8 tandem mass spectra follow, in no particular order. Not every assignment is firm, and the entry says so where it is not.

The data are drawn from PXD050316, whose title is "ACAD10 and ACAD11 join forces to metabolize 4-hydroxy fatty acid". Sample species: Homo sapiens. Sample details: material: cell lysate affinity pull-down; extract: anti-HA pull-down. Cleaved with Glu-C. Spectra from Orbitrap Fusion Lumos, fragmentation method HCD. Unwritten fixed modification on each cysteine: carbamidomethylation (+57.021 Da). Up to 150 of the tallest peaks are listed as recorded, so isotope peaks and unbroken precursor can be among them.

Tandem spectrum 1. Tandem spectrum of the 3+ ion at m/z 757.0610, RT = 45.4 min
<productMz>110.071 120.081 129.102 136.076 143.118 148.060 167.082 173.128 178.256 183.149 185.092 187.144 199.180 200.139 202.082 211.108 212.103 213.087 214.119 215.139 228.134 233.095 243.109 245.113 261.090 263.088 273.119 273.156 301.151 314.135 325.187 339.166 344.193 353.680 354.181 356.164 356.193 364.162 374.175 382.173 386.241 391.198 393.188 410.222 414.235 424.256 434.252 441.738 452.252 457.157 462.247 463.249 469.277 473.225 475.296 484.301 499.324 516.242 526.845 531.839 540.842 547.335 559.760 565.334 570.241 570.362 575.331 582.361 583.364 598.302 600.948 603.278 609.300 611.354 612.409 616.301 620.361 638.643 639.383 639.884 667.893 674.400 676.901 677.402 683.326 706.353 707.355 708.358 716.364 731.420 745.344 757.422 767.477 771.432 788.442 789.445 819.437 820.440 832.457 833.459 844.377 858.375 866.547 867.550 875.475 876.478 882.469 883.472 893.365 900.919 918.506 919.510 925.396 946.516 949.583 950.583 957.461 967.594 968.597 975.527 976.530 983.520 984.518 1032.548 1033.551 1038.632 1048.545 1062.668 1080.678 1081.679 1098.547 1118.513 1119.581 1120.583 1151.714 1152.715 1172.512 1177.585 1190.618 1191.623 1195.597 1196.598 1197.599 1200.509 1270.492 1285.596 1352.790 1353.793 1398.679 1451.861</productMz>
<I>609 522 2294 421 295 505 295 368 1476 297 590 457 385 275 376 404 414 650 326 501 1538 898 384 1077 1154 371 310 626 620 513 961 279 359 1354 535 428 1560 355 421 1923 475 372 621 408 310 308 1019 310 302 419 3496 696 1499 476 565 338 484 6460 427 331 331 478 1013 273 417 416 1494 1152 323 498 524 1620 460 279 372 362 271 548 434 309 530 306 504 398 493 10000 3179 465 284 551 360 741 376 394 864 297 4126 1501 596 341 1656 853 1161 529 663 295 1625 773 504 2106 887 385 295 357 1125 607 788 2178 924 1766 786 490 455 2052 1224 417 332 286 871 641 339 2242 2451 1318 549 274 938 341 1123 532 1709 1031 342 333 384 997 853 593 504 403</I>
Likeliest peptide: VQYLTGGLIEPDTPGRVPLDE
Confidence in the match: fairly high, 90%
PTMs: none
Elemental formula: C101H161N25O34
Protein: Plectin (PLEC, Q15149)
Marked peaks: 136.076 (immonium Y), 148.060 (y1), 200.139 (a2), 211.108 (b2-17), 228.134 (b2), 263.088 (y2), 374.175 (b3-17), 391.198 (b3), 441.738 (y8^2+), 473.225 (y4), 598.302 (y11^2+), 832.457 (b8), 833.459 (b8 isotope), 882.469 (y8), 883.472 (y8 isotope), 983.520 (y9), 984.518 (y9 isotope), 1098.547 (y10), 1177.585 (y11-18), 1195.597 (y11), 1196.598 (y11 isotope), 1197.599 (y11 2nd isotope)

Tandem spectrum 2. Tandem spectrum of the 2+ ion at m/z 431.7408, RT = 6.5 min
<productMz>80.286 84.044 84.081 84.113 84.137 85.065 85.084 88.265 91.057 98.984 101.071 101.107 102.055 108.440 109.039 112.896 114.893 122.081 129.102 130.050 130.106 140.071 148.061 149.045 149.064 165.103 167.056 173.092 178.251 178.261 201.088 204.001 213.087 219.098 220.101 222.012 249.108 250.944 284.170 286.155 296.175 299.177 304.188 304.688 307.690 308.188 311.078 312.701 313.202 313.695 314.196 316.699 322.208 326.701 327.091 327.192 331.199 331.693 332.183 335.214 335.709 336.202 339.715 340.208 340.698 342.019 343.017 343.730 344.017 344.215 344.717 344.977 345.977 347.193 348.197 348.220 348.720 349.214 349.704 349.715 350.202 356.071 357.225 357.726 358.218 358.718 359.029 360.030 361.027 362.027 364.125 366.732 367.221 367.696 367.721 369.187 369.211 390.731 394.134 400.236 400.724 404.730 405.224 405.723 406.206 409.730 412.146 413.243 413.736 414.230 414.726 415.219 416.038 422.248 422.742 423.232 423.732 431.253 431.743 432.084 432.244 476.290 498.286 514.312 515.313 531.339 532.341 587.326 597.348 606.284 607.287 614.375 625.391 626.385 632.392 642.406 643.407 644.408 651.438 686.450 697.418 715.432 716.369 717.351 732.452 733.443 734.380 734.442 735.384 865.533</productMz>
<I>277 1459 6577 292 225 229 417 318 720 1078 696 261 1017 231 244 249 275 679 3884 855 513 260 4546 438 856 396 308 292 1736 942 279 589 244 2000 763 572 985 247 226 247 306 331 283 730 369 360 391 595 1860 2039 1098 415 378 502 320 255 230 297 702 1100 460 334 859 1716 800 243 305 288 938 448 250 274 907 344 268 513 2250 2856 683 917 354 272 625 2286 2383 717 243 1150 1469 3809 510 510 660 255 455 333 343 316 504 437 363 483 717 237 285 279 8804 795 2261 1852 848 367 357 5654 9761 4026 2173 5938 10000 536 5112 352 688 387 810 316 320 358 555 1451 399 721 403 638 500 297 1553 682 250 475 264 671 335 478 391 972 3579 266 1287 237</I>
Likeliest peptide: KKRSNTE
Confidence in the match: low, 60%
Marked peaks: 84.044 (immonium E-18), 84.081 (immonium K-17), 101.107 (a1), 102.055 (immonium E), 130.050 (y1-18), 148.061 (y1), 149.064 (y1 isotope), 249.108 (y2), 299.177 (b5-17^2+), 307.690 (b5^2+), 349.704 (b6-17^2+), 350.202 (b6-17^2+ isotope), 358.218 (b6^2+), 358.718 (b6^2+ isotope), 367.696 (y6^2+), 423.232 (parent-17^2+), 423.732 (parent-17^2+ isotope), 431.743 (parent^2+), 432.244 (parent^2+ isotope), 597.348 (b5-17), 606.284 (y5), 607.287 (y5 isotope), 614.375 (b5), 697.418 (b6-18), 716.369 (y6-18), 717.351 (y6-17), 734.380 (y6), 735.384 (y6 isotope)

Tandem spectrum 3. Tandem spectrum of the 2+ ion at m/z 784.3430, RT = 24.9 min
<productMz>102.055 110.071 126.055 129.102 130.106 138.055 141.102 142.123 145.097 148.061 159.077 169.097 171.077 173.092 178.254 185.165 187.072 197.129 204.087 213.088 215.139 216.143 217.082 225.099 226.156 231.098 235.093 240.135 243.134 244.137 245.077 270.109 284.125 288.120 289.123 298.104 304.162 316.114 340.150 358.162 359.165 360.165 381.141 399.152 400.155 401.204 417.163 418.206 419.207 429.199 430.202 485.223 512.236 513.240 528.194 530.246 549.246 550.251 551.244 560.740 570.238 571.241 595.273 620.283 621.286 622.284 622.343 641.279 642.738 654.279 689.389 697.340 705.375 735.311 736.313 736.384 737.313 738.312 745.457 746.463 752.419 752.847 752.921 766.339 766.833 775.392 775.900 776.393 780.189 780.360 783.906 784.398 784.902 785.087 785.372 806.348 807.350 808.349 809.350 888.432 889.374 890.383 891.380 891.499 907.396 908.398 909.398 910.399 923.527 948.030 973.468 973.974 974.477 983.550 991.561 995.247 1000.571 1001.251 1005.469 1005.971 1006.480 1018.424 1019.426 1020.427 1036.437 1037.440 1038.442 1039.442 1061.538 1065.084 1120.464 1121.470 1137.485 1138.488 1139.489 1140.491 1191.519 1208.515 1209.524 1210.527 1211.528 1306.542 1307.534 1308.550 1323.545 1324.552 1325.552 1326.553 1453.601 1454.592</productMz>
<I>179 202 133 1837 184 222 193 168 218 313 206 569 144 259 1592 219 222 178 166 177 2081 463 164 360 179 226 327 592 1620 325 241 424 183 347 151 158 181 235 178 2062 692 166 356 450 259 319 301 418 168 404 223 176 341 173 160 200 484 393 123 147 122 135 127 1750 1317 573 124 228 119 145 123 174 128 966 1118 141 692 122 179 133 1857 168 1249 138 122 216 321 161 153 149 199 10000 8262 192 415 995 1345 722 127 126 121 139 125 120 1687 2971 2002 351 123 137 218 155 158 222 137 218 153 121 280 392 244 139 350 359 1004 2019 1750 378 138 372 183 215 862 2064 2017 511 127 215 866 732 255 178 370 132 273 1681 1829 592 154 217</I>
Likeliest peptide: no peptide assigned

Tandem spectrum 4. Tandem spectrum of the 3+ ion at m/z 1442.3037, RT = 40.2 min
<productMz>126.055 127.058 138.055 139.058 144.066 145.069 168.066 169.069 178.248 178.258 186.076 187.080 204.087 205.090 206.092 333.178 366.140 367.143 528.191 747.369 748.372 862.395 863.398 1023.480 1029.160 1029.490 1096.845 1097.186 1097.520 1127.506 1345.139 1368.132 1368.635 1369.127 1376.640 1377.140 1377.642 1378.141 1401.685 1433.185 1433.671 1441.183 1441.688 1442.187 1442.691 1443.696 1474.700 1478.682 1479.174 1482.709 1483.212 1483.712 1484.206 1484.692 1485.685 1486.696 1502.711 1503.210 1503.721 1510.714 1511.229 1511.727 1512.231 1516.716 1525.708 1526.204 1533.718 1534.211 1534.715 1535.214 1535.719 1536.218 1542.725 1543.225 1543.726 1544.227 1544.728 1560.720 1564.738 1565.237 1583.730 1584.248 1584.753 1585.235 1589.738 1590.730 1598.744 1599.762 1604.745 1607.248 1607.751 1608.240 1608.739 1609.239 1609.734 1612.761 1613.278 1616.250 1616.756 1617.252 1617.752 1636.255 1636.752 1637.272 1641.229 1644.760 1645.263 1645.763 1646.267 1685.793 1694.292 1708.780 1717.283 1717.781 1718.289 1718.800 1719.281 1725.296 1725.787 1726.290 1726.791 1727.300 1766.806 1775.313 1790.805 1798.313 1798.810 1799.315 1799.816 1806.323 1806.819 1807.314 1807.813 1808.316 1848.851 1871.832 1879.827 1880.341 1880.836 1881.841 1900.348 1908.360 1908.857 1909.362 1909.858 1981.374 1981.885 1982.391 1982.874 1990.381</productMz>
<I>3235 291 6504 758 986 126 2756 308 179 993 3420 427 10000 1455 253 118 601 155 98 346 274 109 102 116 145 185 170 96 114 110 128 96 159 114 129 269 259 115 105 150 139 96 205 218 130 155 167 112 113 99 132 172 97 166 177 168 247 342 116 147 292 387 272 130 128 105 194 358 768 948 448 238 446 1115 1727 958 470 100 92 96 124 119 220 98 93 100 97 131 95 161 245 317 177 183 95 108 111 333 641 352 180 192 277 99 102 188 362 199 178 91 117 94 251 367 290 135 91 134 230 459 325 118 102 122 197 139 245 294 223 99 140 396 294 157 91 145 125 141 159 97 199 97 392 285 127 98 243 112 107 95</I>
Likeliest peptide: unidentified

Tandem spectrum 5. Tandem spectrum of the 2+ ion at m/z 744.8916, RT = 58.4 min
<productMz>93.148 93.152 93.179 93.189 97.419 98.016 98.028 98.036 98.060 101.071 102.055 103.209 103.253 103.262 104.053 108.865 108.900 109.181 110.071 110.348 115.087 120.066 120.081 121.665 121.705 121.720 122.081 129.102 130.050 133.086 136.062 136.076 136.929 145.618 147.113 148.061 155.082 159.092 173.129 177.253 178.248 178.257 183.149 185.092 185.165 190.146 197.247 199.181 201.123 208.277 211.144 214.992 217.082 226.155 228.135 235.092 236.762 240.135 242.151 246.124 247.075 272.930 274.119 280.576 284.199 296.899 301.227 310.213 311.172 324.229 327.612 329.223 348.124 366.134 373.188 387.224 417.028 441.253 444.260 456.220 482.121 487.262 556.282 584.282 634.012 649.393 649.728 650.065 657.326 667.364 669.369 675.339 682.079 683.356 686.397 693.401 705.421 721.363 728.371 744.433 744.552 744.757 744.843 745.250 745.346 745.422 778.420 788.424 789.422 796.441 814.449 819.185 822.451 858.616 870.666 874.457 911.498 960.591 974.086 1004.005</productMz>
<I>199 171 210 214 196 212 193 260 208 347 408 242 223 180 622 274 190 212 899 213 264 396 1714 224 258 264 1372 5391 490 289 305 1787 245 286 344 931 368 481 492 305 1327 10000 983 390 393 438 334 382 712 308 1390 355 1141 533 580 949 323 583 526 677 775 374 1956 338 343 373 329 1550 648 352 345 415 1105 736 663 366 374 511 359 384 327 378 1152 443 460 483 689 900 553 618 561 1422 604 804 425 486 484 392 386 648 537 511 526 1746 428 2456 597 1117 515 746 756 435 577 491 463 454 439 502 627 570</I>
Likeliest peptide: SWVQTVLPLVMDT
Confidence in the match: high, 99%
PTMs: none
Elemental formula: C68H109N15O20S
Protein: Chitobiosyldiphosphodolichol beta-mannosyltransferase (ALG1, Q9BT22)
Marked peaks: 101.071 (immonium Q), 102.055 (y1-18), 104.053 (immonium M), 120.066 (y1), 159.092 (immonium W), 217.082 (y2-18), 235.092 (y2), 246.124 (a2), 274.119 (b2), 310.213 (internal VLP), 324.229 (internal LPL), 348.124 (y3-18), 366.134 (y3), 373.188 (b3), 441.253 (internal PLVM), 556.282 (internal PLVMD), 584.282 (b5-18), 657.326 (y6-18), 675.339 (y6), 683.356 (b6-18), 788.424 (y7), 789.422 (y7 isotope), 796.441 (b7-18), 814.449 (b7), 911.498 (b8)

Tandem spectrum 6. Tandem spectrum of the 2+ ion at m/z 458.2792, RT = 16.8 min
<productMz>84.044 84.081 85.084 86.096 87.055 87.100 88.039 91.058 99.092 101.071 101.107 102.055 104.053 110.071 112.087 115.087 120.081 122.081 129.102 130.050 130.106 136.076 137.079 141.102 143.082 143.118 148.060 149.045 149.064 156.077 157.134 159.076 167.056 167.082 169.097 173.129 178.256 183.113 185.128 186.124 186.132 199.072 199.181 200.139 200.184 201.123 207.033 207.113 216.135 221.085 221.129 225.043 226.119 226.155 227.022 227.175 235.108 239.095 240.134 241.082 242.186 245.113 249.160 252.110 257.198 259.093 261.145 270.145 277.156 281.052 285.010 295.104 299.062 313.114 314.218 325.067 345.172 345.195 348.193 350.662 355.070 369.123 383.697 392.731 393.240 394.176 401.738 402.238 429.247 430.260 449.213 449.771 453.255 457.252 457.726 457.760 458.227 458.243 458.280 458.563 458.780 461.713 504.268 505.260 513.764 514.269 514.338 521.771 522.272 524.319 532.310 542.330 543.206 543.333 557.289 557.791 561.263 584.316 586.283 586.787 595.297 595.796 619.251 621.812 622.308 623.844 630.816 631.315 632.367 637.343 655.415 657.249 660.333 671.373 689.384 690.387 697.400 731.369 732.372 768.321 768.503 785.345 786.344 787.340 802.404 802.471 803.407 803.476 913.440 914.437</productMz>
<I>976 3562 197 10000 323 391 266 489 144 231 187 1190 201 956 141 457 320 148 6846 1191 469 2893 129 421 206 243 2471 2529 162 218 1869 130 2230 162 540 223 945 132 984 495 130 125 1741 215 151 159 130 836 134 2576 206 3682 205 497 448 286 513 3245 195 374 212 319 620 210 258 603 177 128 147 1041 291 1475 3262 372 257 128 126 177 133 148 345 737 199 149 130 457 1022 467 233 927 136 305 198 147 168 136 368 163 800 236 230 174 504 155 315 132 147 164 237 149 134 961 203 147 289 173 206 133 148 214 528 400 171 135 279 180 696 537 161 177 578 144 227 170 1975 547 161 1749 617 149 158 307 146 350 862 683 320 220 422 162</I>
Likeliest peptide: ILGKKDIE
Confidence in the match: fairly high, 95%
PTMs: none
Elemental formula: C41H74N10O13
Marked peaks: 84.044 (immonium E-18), 84.081 (immonium K-17), 85.084 (immonium K-17 isotope), 86.096 (immonium L/I), 87.100 (immonium L/I isotope), 88.039 (immonium D), 101.107 (immonium K), 102.055 (immonium E), 130.050 (y1-18), 148.060 (y1), 149.064 (y1 isotope), 199.181 (a2), 200.184 (a2 isotope), 227.175 (b2), 261.145 (y2), 314.218 (internal GKK), 345.195 (y6^2+), 392.731 (y7-18^2+), 401.738 (y7^2+), 402.238 (y7^2+ isotope), 429.247 (internal GKKD), 449.771 (parent-17^2+), 458.280 (parent^2+), 458.780 (parent^2+ isotope), 504.268 (y4), 632.367 (y5), 655.415 (b6), 671.373 (y6-18), 689.384 (y6), 690.387 (y6 isotope), 768.503 (b7), 802.471 (y7), 803.476 (y7 isotope)

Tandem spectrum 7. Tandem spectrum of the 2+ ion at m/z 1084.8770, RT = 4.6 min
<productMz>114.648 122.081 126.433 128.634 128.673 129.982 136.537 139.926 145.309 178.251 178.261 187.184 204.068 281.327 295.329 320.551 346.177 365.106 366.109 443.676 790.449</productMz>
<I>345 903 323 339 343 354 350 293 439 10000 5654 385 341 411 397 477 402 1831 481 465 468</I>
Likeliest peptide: unidentified

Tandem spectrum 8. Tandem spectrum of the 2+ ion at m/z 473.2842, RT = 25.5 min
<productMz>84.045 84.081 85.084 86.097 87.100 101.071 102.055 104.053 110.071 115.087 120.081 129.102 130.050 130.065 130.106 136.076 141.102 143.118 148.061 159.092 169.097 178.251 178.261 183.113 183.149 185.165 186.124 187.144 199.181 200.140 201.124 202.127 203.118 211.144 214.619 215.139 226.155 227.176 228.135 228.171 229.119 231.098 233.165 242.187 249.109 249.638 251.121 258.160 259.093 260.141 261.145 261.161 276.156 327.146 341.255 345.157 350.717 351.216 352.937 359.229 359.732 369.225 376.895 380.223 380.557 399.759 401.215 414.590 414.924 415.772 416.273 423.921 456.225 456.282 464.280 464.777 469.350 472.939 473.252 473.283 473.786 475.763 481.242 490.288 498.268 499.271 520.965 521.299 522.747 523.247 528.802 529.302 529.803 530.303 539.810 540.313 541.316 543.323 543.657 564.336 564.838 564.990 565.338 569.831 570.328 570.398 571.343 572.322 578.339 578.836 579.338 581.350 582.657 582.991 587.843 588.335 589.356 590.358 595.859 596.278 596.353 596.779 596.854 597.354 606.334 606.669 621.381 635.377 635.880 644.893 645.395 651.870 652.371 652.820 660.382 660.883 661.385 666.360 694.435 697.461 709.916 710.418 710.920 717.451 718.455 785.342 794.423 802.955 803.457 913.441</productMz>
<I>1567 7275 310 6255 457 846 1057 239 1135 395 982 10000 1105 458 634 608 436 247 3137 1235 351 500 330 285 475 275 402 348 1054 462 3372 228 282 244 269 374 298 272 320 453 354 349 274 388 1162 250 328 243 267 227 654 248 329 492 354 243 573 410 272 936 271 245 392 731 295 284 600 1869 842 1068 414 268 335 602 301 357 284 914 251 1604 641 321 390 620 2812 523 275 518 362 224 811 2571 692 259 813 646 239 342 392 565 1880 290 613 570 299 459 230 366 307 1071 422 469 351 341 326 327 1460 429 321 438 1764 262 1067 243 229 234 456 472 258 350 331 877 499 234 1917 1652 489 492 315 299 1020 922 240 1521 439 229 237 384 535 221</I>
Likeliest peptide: DLKVKLTE
Confidence in the match: fairly high, 90%
PTMs: none
Elemental formula: C42H76N10O14
Protein: Something about silencing protein 10 (UTP3, Q9NQZ2)
Marked peaks: 84.045 (immonium E-18), 84.081 (immonium K-17), 85.084 (immonium K-17 isotope), 86.097 (immonium L/I), 87.100 (immonium L/I isotope), 102.055 (immonium E), 130.050 (y1-18), 148.061 (y1), 201.124 (a2), 202.127 (a2 isotope), 229.119 (b2), 231.098 (y2-18), 249.109 (y2), 341.255 (internal LKV), 350.717 (y6-17^2+), 351.216 (y6-17^2+ isotope), 359.229 (y6^2+), 359.732 (y6^2+ isotope), 399.759 (b7^2+), 415.772 (y7^2+), 416.273 (y7^2+ isotope), 456.282 (b4), 464.280 (parent-18^2+), 469.350 (internal LKVK), 473.283 (parent^2+), 473.786 (parent^2+ isotope), 490.288 (y4), 571.343 (y5-18), 589.356 (y5), 590.358 (y5 isotope), 697.461 (b6), 717.451 (y6), 718.455 (y6 isotope)